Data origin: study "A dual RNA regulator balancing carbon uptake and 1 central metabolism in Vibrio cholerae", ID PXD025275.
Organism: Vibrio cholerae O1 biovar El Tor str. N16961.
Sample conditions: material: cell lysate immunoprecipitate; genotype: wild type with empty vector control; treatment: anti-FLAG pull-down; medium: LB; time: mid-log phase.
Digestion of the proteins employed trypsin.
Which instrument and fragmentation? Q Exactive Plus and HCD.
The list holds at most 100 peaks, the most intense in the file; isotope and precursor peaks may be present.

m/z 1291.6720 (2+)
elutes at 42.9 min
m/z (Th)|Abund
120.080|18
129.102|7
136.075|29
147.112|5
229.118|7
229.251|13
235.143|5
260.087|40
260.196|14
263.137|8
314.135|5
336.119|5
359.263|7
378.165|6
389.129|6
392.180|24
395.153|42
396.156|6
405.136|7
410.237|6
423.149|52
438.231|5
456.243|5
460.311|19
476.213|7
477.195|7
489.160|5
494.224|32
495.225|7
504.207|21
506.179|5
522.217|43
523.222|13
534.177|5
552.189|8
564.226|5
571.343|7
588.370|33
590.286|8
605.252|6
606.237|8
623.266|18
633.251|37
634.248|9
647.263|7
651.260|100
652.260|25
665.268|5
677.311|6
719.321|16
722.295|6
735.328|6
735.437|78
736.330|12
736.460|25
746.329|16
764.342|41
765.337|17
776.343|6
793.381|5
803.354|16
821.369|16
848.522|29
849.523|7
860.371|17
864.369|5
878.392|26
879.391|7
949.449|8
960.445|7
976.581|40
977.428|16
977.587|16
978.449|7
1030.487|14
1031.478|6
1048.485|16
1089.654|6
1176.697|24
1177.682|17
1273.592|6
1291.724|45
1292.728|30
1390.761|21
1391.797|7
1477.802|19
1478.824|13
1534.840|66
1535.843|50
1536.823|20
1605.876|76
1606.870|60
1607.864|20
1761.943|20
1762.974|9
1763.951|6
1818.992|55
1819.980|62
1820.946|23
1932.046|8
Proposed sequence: SGDYVEIGGVAGSVDSIQIFQTVLK
Assignment confidence: very high
Alternatives: -
Modifications: none | Matched intensity: 74% | Cleavages seen: 19 of 24 | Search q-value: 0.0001 | Taxon: Vibrio cholerae
Matched peaks: 147.112 y1 +K | 260.196 y2 +L | 359.263 y3 +V | 460.311 y4 +T | 588.370 y5 +Q | 735.437 y6 +F | 848.522 y7 +I | 976.581 y8 +Q | 1089.654 y9 +I | 1176.697 y10 +S | 1534.840 y14 | 1605.876 y15 +A | 1818.992 y18 +GGV | 260.087 b3 +SGD | 423.149 b4 +Y | 522.217 b5 +V | 651.260 b6 +E | 764.342 b7 +I | 821.369 b8 +G | 878.392 b9 +G | 1048.485 b11 +VA | 129.102 y1-H2O | 571.343 y5-NH3 | 405.136 b4-H2O | 504.207 b5-H2O | 633.251 b6-H2O | 746.329 b7-H2O | 803.354 b8-H2O | 860.371 b9-H2O | 1030.487 b11-H2O | 1273.592 b14-H2O | 395.153 a4 | 494.224 a5 | 623.266 a6 | 229.118 int VE | 235.143 int YV-CO | 263.137 int YV | 336.119 int GDY | 378.165 int DYV | 392.180 int YVE | 120.080 immonium F | 136.075 immonium Y | 396.156 a4+i | 495.225 a5+i | 523.222 b5+i | 634.248 b6-H2O+i | 652.260 b6+i | 849.523 y7+i | 879.391 b9+i | 977.587 y8+i | 1535.843 y14+i | 1606.870 y15+i | 1607.864 y15+2i | 1819.980 y18+i